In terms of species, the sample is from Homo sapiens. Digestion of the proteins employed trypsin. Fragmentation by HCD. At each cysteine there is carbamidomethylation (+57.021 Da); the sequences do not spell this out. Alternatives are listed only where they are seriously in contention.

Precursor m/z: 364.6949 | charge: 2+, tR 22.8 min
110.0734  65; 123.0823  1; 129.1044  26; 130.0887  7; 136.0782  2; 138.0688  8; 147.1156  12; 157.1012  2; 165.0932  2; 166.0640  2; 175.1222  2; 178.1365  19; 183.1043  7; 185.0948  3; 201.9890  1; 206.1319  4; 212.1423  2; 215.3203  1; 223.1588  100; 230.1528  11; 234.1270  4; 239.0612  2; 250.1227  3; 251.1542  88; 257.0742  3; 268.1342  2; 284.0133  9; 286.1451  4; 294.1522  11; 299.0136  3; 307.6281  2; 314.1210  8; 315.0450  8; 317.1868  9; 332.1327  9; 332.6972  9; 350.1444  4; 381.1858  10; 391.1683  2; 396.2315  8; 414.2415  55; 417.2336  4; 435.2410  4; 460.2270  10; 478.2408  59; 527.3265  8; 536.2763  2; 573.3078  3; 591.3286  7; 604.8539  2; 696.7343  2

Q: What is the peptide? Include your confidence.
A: HLPSM[Oxidation]K (firm, 99%)

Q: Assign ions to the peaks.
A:
  223.1588 a2
  251.1542 b2
  110.0734 imm. H
  478.2408 y4
  414.2415 y4-CH4SO
  129.1044 y1-H2O
  147.1156 y1
  230.1528 y2-CH4SO
  294.1522 y2
  381.1858 y3
  460.2270 y4-H2O
  332.6972 precursor-CH4SO²⁺
  332.1327 internal PSM[Oxidation]
  317.1868 y3-CH4SO
  314.1210 internal PSM[Oxidation]-H2O
  527.3265 y5-CH4SO
  591.3286 y5
  130.0887 y1-NH3
  417.2336 b4-H2O
  435.2410 b4
  185.0948 internal PS
  573.3078 y5-H2O
  157.1012 internal PS-CO

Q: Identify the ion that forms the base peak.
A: Ion a2 is the peak at m/z 223.1588: the first 2 residues (HL), charge 1+, minus CO.

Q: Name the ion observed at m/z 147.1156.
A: Peak at m/z 147.1156, assigned y1: the last residue (K), charge 1+.

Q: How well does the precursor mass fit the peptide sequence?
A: The m/z calculates to 364.6916, so the error is +9.0 ppm.

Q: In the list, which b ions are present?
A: b2 and b4.